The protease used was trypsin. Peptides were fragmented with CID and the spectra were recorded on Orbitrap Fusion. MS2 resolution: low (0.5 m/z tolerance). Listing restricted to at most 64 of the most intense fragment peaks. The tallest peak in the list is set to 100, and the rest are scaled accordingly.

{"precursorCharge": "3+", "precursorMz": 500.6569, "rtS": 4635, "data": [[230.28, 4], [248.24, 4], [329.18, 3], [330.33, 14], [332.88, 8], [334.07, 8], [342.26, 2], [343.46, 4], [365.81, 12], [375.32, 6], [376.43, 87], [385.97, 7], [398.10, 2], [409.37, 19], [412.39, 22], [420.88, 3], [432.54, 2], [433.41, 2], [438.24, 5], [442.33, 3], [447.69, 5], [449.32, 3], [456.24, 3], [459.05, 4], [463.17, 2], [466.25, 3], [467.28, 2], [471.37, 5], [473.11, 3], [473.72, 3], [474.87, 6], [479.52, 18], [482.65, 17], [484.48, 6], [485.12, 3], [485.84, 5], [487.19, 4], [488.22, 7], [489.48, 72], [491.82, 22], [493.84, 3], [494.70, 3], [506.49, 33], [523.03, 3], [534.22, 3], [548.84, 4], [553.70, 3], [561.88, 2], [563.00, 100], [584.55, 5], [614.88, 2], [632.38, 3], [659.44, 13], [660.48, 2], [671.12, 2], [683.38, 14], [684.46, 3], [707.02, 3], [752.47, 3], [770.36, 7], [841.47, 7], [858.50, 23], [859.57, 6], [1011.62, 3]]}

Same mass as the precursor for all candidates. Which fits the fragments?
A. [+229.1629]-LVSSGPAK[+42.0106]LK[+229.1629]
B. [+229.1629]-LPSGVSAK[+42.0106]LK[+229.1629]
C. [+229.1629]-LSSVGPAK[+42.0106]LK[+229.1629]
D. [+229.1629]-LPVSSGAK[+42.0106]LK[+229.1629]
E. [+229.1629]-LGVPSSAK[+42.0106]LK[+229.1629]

B, namely [+229.1629]-LPSGVSAK[+42.0106]LK[+229.1629]. Matching the b and y ions to the spectrum gives 13 for A, 16 for B, 12 for C, 12 for D and 13 for E.

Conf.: confident, 99%
Peak labels:
y3^2+	330.33
y4^2+	365.81
y1	376.43
y5^2+	409.37
a2 or b7-H2O^2+	412.39
y2	489.48
b8^2+	506.49
b9^2+	563.00
y3	659.44
y3 13C	660.48
b5	683.38
b5 13C	684.46
b6	770.36
b7	841.47
b8	1011.62